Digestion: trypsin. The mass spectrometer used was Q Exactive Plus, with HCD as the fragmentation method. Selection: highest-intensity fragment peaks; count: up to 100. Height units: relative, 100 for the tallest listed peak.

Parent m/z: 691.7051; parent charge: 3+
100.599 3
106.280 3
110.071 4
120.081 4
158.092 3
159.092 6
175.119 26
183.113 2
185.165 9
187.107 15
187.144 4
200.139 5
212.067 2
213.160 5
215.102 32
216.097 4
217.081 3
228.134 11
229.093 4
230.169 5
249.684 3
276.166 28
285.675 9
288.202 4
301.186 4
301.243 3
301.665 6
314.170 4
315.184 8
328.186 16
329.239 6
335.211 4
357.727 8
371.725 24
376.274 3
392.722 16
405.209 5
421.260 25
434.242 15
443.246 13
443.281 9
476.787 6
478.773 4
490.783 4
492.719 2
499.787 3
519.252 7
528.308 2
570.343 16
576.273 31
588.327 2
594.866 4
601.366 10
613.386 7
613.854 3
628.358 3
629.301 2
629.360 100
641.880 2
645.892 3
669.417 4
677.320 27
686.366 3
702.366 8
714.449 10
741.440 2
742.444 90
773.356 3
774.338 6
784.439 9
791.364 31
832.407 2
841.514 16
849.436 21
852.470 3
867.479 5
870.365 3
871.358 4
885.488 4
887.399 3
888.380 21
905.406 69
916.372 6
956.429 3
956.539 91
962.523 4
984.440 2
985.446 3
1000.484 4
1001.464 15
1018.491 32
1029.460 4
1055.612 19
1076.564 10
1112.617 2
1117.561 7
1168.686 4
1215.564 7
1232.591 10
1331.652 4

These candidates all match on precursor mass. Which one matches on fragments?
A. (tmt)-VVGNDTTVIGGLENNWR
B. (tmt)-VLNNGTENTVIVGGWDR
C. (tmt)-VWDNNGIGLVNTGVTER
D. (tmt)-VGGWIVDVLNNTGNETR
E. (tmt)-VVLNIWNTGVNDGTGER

Choice D, (tmt)-VGGWIVDVLNNTGNETR.

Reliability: 99%
Annotated peaks: 175.119 (y1), 276.166 (y2), 405.209 (y3), 519.252 (y4), 576.273 (y5), 677.320 (y6), 791.364 (y7), 905.406 (y8), 1018.491 (y9), 1117.561 (y10), 1232.591 (y11), 1331.652 (y12), 329.239 (b1), 443.281 (b3), 629.360 (b4), 742.444 (b5), 841.514 (b6), 956.539 (b7), 1055.612 (b8), 1168.686 (b9), 158.092 (y1-NH3), 773.356 (y7-H2O), 774.338 (y7-NH3), 887.399 (y8-H2O), 888.380 (y8-NH3), 1000.484 (y9-H2O), 1001.464 (y9-NH3), 1215.564 (y11-NH3), 301.243 (a1), 601.366 (a4), 714.449 (a5), 185.165 (internal-IV-CO), 187.107 (internal-VD-CO), 200.139 (internal-LN-CO), 213.160 (internal-IV), 215.102 (internal-VD), 216.097 (internal-NT), 228.134 (internal-LN), 229.093 (internal-NN), 314.170 (internal-VDV), 328.186 (internal-IVD), 159.092 (Imm-W), 230.169 (whole tag)